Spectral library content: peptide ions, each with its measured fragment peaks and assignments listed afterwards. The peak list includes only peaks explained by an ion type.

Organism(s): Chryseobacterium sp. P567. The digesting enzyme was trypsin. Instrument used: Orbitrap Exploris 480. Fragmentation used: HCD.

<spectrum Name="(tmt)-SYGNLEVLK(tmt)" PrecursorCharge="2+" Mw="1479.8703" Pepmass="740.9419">
<mz>136.075 230.170 289.207 317.202 335.135 376.276 452.271 462.256 480.265 489.360 537.287 588.428 623.335 651.330 699.459 717.471 731.937 732.430 736.417 764.413 830.553 865.460 893.456 927.572 944.598 964.530 992.525 1001.618 1077.613 1105.609 1164.685</mz>
<intensity>9 100 13 35 3 61 17 3 19 39 13 34 9 37 4 27 23 28 14 25 15 10 73 3 7 7 47 25 3 30 26</intensity>
<annotation>"imm(Y)" "whole tag" "a1+" "b1+" "int. YGN" "y1+" "a2+" "b2-H2O+" "b2+" "y2+" "b3+" "y3+" "a4+" "b4+" "y4-H2O+" "y4+" "precursor-H2O++" "precursor-NH3++" "a5+" "b5+" "y5+" "a6+" "b6+" "y6-NH3+" "y6+" "a7+" "b7+" "y7+" "a8+" "b8+" "y8+"</annotation>
</spectrum>
How sure: very strong, 99%

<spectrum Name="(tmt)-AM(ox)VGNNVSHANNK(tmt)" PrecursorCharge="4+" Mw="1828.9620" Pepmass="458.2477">
<mz>110.071 172.072 197.103 207.087 209.103 225.098 229.093 230.170 273.213 296.135 301.207 376.276 384.245 398.220 406.732 441.735 448.243 450.248 483.314 490.318 499.783 519.316 540.334 547.312 548.295 556.803 587.335 604.365 605.314 613.824 633.823 642.336 654.378 658.373 675.399 718.375 812.455 899.487</mz>
<intensity>40 6 6 7 6 21 10 35 6 6 67 18 19 5 26 6 100 26 4 19 8 9 5 13 3 8 6 38 5 7 8 4 4 6 53 6 11 14</intensity>
<annotation>"imm(H)" "int. GN" "int. SH-CO" "int. SH-H2O" "int. HA" "int. SH" "int. NN" "whole tag" "a1+" "int. SHA" "b1+" "y1+" "b2-CH4SO+" "y5-NH3++" "y5++" "y6-NH3++" "b2+" "y6++" "b3-CH4SO+" "y2+" "y7++" "a3+" "b4-CH4SO+" "b3+" "y8-NH3++" "y8++" "y3-NH3+" "y3+" "y9-NH3++" "y9++" "y10-NH3++" "y10++" "b5-CH4SO+" "y4-NH3+" "y4+" "b5+" "y5+" "y6+"</annotation>
</spectrum>
How sure: very strong, 99%

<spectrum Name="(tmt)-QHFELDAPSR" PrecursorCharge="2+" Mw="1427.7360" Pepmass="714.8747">
<mz>110.071 112.087 120.081 141.102 158.092 169.097 175.119 185.092 230.170 245.124 285.134 330.234 342.177 358.229 359.204 412.230 413.214 430.240 467.293 495.287 500.258 535.777 536.264 545.268 614.361 642.355 658.352 705.869 706.361 743.402 771.398 787.394 884.482 934.461 999.508 1070.545 1071.522</mz>
<intensity>6 2 2 2 2 2 14 2 24 3 3 12 16 28 9 4 6 100 7 17 11 3 4 4 4 8 8 5 6 3 15 8 6 13 52 9 22</intensity>
<annotation>"imm(H)" "imm(R-NH3)" "imm(F)" "int. AP-CO" "y1-NH3+" "int. AP" "y1+" "int. PS" "whole tag" "y2-NH3+" "int. HF" "a1+" "y3-NH3+" "b1+" "y3+" "y4-H2O+" "y4-NH3+" "y4+" "a2+" "b2+" "b6++" "b7++" "y9++" "y5+" "a3+" "b3+" "y6+" "precursor-H2O++" "precursor-NH3++" "a4+" "b4+" "y7+" "b5+" "y8+" "b6+" "b7+" "y9+"</annotation>
</spectrum>
How sure: very strong, 99%

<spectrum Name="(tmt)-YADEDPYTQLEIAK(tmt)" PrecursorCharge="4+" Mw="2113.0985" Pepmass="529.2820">
<mz>136.075 212.102 214.155 215.139 224.160 225.123 227.066 230.113 230.170 233.128 242.150 243.134 245.076 261.123 265.118 280.702 343.197 344.160 362.170 365.238 371.195 376.275 393.233 436.275 447.312 464.270 490.229 560.396 579.297 603.312 671.428 680.344 689.438 708.339 732.354 802.521 805.354 823.365 920.417 930.580 1031.626 1055.484 1083.481 1166.515</mz>
<intensity>13 2 2 3 4 2 5 14 18 15 2 5 5 10 3 2 3 15 8 3 2 53 13 3 100 16 13 45 53 6 5 7 19 30 5 9 7 84 5 3 4 2 7 4</intensity>
<annotation>"imm(Y)" "int. TQ-H2O" "int. QL-CO" "int. LE-CO" "y2++" "int. LE-H2O" "int. DE-H2O" "int. TQ" "whole tag" "int. PY-CO" "int. QL" "int. LE" "int. DE" "int. PY" "int. YT" "y3++" "int. TQL" "int. PYT-H2O" "int. PYT" "a1+" "int. QLE" "y1+" "b1+" "a2+" "y2+" "b2+" "int. PYTQ" "y3+" "b3+" "int. PYTQL" "y4-H2O+" "a4+" "y4+" "b4+" "int. PYTQLE" "y5+" "b5-H2O+" "b5+" "b6+" "y6+" "y7+" "a7+" "b7+" "b8-H2O+"</annotation>
</spectrum>
How sure: very strong, 99%